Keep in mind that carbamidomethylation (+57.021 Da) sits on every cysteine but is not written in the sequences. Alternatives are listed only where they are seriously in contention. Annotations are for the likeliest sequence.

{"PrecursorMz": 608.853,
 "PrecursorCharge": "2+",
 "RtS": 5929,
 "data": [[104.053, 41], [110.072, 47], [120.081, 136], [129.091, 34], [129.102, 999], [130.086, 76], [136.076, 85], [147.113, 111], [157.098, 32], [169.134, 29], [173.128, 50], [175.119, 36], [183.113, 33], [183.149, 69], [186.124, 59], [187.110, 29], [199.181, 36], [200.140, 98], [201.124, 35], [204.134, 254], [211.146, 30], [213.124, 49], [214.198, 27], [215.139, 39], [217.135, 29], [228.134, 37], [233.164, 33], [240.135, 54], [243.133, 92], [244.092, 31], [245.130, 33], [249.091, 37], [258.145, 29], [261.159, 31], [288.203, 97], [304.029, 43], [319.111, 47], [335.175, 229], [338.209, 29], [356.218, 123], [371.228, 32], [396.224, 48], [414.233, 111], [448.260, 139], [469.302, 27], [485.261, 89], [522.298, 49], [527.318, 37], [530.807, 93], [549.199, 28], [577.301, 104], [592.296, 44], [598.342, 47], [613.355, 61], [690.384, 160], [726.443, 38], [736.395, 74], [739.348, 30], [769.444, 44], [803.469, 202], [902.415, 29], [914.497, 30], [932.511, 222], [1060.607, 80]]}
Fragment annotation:
- 147.113: y1
- 204.134: y2
- 335.175: y3
- 448.260: y4
- 577.301: y5
- 690.384: y6
- 803.469: y7
- 932.511: y8
- 1060.607: y9
- 530.807: y9^2
- 157.098: b2
- 414.233: b4
- 527.318: b5
- 769.444: b7
- 130.086: y1-17
- 186.124: y2-18
- 187.110: y2-17
- 914.497: y8-18
- 522.298: y9-17^2
- 396.224: b4-18
- 129.102: a2
- 215.139: int(EI-28)
- 217.135: int(IM-28)
- 240.135: int(KE-18)
- 243.133: int(EI)
- 245.130: int(IM)
- 258.145: int(KE)
- 338.209: int(EIL-18)
- 356.218: int(EIL)
- 371.228: int(KEI)
- 469.302: int(ILEI)
- 485.261: int(EILE)
- 104.053: immonium M
Match: GVKEILEIMGK 0.99
Mods: none | Elemental formula: C54H97N13O16S | Calculated monoisotopic mass: 1215.6897 Da | Bond coverage: 9 of 10 | Species: Helicobacter cinaedi | Observed mass: 1215.691 Da

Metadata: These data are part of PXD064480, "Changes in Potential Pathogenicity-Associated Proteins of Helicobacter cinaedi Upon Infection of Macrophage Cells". This sample is of Helicobacter cinaedi CCUG 18818 = ATCC BAA-847 origin. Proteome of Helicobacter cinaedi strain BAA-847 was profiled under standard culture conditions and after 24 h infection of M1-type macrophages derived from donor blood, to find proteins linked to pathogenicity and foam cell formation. Conditions of this sample: strain: ATCC BAA-847. Digestion protease: trypsin. Measurements were performed with Q Exactive HF as the instrument.